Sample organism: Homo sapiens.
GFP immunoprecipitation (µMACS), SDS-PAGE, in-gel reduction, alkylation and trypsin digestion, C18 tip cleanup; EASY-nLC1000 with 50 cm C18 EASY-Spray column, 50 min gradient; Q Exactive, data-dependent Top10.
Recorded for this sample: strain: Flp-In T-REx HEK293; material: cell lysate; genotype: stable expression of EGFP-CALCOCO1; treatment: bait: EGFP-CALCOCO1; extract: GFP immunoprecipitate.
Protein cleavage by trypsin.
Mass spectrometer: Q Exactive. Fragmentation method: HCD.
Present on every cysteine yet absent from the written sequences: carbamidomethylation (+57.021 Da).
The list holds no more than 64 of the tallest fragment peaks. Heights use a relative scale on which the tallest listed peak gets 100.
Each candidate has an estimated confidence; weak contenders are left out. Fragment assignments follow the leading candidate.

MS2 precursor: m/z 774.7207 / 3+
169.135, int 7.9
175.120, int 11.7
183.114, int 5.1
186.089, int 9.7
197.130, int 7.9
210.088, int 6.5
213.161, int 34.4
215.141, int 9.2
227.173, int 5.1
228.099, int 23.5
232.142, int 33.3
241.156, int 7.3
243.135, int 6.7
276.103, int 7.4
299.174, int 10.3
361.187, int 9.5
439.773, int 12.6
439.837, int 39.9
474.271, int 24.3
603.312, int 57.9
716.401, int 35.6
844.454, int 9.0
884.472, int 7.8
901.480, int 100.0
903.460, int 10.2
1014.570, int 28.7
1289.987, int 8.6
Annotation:
y1 +R	175.120
y2 +G	232.142
y3 +E	361.187
y4 +L	474.271
y5 +E	603.312
y6 +I	716.401
y7 +Q	844.454
y8 +G	901.480
y9 +L	1014.570
b3-H2O	228.099
GQ internal	186.089
IE-CO internal	215.141
IE internal	243.135
M(ox)Q internal	276.103
LGQ internal	299.174
What it could be: {"GSTVNTM(ox)QISCLLGQIELEGR": "probable, 90%"}
Mods: oxidation on M7; Theoretical neutral mass: 2321.1355 Da; Precursor mass error: +2.0 ppm; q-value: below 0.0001; Protein match: DNA-directed RNA polymerase I subunit RPA1 (POLR1A, O95602); Protein positions: 904-924; Species: Homo sapiens; Order not fixed by the main ion series: G1-L12